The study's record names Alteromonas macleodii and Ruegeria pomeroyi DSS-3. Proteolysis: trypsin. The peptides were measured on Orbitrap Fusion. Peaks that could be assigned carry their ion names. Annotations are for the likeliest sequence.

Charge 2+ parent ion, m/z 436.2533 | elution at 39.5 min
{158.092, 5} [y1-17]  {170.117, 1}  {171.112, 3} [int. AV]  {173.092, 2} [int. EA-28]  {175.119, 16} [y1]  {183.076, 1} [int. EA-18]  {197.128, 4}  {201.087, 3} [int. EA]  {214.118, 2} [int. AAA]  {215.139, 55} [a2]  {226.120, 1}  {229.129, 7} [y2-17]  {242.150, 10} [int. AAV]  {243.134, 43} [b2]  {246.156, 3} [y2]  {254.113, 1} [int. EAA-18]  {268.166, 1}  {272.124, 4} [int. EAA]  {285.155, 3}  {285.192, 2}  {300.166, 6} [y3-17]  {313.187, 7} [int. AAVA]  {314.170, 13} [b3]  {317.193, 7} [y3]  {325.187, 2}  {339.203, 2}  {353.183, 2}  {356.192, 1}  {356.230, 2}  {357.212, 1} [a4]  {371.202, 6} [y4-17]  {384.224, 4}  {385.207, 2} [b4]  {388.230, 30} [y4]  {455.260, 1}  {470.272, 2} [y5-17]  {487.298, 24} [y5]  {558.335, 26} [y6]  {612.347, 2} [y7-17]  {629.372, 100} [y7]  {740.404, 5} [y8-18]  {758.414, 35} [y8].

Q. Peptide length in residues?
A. Its length is 9 residues.

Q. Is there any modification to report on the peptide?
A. No modification to report.

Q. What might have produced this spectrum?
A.
* IEAAVAAAR, 0.99

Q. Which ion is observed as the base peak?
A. m/z 629.372 represents y7, namely the last 7 residues (AAVAAAR), charge 1+.